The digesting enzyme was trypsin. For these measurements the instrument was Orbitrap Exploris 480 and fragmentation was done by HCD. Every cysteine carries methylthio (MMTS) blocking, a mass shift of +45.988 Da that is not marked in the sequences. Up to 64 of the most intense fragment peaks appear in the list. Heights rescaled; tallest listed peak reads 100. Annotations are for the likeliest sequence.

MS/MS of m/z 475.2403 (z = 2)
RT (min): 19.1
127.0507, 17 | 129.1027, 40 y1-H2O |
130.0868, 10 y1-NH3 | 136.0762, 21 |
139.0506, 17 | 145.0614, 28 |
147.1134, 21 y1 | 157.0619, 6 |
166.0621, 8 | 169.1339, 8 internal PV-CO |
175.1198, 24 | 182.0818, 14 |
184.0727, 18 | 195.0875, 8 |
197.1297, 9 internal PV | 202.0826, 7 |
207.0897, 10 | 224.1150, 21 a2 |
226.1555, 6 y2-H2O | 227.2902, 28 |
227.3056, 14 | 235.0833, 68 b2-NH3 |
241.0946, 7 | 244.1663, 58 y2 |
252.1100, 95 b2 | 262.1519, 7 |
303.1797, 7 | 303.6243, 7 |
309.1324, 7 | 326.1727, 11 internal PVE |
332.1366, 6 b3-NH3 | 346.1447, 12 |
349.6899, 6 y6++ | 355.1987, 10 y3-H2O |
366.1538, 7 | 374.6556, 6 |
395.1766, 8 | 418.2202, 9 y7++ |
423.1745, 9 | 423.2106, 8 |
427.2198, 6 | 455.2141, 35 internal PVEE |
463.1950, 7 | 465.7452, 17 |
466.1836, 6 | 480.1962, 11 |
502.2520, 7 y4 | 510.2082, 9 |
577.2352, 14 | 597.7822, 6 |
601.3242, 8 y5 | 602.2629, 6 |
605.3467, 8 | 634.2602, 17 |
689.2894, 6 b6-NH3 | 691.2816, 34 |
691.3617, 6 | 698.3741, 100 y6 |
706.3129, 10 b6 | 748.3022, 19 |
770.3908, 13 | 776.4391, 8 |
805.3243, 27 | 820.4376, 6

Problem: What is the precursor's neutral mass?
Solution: With 1.00728 as the proton mass, (m/z − 1.00728) × 2 = 948.466 Da.

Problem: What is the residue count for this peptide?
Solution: The peptide has 8 residues.

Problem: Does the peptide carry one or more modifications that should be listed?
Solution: Nope.

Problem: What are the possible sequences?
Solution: NHPVEEPK (prob. 99%)